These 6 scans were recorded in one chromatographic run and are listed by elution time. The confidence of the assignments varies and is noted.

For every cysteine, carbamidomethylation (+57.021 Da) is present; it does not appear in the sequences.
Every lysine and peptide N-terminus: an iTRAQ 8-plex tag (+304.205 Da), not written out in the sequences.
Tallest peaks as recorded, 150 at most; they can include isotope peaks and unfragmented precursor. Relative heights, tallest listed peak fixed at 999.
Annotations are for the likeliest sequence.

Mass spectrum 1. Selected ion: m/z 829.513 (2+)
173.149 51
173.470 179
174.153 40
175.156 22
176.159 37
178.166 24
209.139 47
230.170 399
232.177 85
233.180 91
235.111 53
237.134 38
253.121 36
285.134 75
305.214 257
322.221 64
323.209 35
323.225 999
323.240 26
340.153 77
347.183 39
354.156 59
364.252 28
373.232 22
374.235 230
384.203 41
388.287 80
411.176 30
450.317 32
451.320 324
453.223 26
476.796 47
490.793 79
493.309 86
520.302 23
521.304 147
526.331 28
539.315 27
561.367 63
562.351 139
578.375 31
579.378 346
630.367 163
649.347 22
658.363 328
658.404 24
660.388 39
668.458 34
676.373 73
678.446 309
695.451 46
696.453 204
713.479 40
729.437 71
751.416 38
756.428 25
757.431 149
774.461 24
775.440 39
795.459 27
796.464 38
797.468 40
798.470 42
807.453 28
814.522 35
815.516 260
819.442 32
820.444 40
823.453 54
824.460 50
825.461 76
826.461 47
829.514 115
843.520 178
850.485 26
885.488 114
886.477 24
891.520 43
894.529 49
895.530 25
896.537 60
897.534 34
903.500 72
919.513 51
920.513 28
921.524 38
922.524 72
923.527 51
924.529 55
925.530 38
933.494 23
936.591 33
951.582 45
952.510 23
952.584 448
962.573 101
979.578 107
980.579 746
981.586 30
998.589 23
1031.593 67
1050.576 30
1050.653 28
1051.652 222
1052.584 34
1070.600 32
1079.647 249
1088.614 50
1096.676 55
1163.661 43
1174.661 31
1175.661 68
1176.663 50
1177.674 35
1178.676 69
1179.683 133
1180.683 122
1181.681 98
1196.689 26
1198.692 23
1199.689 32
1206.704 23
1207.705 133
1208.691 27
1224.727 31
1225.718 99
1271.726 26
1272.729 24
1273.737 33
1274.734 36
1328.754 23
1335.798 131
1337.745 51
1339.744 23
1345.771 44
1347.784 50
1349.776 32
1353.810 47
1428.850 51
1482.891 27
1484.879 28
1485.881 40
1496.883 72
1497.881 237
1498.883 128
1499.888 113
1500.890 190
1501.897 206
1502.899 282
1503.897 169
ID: unknown
Precursor neutral mass: 1657.011 Da

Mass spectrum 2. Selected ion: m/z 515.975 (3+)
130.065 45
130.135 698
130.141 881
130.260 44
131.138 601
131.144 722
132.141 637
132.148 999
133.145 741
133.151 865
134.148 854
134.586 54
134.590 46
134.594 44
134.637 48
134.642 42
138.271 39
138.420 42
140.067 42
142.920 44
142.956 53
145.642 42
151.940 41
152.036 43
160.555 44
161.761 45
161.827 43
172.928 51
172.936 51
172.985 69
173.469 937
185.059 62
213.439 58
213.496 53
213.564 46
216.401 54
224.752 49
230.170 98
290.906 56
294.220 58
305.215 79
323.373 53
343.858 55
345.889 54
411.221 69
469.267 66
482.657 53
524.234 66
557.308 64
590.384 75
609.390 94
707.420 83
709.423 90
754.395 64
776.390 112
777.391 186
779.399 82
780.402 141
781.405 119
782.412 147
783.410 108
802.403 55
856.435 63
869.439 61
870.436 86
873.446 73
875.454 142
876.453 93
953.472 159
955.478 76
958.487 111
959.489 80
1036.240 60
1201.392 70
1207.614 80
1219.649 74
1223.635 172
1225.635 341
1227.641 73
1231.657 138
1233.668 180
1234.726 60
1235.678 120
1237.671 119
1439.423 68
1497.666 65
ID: no peptide assigned
Precursor neutral mass: 1544.903 Da

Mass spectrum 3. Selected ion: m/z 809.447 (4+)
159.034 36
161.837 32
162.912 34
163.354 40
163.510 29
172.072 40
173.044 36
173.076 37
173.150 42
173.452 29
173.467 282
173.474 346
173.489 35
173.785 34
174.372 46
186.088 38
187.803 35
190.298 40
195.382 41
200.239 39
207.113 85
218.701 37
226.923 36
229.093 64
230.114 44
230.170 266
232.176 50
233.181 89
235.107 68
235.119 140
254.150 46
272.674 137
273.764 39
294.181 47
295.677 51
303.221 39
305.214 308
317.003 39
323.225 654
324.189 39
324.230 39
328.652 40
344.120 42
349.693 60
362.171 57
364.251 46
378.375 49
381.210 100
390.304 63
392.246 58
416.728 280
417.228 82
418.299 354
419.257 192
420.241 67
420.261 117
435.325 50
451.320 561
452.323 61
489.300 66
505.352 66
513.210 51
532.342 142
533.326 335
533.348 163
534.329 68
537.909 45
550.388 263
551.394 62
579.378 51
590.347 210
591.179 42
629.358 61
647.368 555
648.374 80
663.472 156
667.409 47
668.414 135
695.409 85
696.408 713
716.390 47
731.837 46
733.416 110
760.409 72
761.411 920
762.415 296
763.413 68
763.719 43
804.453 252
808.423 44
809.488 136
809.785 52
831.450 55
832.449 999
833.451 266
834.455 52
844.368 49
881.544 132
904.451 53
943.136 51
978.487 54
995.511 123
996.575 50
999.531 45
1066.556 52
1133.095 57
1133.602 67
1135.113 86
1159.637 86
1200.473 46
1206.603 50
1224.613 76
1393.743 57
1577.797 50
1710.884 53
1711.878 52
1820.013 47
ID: none found
Precursor neutral mass: 3233.759 Da

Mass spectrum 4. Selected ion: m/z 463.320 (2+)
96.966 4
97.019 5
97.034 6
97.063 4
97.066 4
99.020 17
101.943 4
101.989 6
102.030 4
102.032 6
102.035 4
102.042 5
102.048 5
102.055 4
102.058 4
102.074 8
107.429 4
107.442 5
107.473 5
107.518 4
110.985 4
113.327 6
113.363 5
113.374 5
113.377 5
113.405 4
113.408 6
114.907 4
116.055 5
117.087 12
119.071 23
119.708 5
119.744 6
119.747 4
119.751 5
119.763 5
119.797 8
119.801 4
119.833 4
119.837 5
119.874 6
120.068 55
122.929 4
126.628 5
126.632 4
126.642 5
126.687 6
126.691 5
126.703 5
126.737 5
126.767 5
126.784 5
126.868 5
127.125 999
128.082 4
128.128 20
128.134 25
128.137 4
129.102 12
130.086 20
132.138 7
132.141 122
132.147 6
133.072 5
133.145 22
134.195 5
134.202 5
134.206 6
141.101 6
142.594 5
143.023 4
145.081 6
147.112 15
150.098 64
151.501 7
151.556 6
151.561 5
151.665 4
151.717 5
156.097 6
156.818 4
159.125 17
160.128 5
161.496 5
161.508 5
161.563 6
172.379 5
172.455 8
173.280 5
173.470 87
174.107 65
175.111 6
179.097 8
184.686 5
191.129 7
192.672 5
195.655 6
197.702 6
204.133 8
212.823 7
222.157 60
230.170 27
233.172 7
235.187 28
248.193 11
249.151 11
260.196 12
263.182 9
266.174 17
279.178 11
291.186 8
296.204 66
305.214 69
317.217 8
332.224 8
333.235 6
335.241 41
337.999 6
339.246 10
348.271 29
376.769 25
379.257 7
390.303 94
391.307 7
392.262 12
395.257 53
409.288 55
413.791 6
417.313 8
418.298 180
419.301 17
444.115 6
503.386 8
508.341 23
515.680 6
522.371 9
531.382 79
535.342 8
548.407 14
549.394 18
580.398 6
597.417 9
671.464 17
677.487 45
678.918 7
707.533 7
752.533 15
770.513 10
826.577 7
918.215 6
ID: unassigned
Precursor neutral mass: 924.625 Da

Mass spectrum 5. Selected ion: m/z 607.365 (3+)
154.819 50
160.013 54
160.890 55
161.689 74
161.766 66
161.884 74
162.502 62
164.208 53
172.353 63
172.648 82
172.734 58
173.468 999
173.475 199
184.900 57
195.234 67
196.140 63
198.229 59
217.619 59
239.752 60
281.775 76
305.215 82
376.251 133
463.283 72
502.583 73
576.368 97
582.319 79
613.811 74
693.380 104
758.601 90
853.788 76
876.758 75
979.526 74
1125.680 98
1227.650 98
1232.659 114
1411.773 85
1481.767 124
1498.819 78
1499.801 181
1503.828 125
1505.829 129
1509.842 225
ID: none found
Precursor neutral mass: 1819.073 Da

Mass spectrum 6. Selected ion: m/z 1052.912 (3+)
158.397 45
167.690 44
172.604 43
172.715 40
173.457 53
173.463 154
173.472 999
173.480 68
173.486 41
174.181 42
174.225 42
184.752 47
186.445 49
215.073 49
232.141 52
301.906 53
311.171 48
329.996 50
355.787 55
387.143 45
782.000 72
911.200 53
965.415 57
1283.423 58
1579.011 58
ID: unassigned
Precursor neutral mass: 3155.714 Da

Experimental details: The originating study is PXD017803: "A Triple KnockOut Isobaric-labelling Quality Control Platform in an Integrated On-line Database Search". The sample originates from Saccharomyces cerevisiae. Yeast digests labelled with TMTpro following the SL-TMT protocol; analysed on Orbitrap Fusion/Fusion Lumos by real-time search SPS-MS3 or high-resolution MS2. The digest was prepared with trypsin. The experiment used HCD for fragmentation.